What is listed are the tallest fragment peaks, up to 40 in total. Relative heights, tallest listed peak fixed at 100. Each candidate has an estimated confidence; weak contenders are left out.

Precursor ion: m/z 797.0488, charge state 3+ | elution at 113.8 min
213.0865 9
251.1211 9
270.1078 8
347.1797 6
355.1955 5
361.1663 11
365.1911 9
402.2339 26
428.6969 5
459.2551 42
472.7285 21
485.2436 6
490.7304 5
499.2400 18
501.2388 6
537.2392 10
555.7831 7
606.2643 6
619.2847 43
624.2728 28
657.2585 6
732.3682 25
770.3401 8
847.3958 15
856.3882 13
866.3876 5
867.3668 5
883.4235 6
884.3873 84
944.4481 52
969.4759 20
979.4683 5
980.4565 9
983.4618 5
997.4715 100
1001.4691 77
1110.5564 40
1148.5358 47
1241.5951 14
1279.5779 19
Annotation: internal PD at 213.0865; internal GPD at 270.1078; b3-H2O at 347.1797; b7²⁺ at 361.1663; b3 at 365.1911; y4 at 402.2339; y5 at 459.2551; y9²⁺ at 472.7285; b9-NH3²⁺ at 490.7304; b9²⁺ at 499.2400; y10²⁺ at 501.2388; b5 at 537.2392; b10²⁺ at 555.7831; b6-H2O at 606.2643; y6 at 619.2847; b6 at 624.2728; y7 at 732.3682; y8 at 847.3958; a8 at 856.3882; b8-NH3 at 867.3668; b8 at 884.3873; y9 at 944.4481; a9 at 969.4759; b9-H2O at 979.4683; y10-H2O at 983.4618; b9 at 997.4715; y10 at 1001.4691; b10 at 1110.5564; y11 at 1148.5358; b11 at 1241.5951; y12 at 1279.5779
Hits:
1. NLHGDSPYLIMFGPDIC[Carbamidomethyl]GPGTK 0.99
Molecular formula: C106H161N27O32S2 | Calculated mass: 2388.1242 Da | Precursor error: +0.1 ppm | Measured neutral mass: 2388.125 Da

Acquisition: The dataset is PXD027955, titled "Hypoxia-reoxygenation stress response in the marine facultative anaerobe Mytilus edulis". Source species: Mytilus edulis. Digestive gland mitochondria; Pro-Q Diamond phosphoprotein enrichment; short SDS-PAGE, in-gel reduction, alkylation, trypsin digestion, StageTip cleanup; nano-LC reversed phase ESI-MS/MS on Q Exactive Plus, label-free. Recorded for this sample: material: digestive gland mitochondria; extract: phosphoprotein enrichment; treatment: normoxic control. enzyme=trypsin.